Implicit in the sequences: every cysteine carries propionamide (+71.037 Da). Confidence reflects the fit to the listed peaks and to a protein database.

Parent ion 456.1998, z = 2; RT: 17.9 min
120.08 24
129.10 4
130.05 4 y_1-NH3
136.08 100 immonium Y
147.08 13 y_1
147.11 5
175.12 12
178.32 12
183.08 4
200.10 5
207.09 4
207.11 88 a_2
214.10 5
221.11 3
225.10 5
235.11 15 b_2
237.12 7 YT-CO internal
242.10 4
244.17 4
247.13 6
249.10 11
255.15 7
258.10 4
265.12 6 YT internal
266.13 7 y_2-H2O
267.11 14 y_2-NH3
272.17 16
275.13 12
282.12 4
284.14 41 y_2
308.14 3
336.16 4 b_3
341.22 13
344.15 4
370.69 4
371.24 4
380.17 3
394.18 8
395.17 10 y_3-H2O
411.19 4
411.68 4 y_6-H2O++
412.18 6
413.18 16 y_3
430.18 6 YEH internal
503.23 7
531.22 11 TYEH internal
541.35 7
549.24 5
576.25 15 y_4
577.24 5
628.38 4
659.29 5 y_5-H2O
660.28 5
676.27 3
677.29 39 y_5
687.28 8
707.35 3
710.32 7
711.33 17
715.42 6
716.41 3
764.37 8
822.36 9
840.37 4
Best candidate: AYTYEHQ - 99%
PTMs: none
Monoisotopic mass: 910.3821 Da
Precursor error: +3.2 ppm
Share of listed intensity explained: 57%
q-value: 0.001
Order taken from the database: A1-Y2

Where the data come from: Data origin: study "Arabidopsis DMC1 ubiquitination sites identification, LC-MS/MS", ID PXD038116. Recorded for this sample: organism: Arabidopsis thaliana; material: recombinant DMC1 protein purified from Escherichia coli; treatment: in vitro ubiquitination assay. Proteins were subjected to digestion with trypsin. Instrument of acquisition: Orbitrap Fusion Lumos.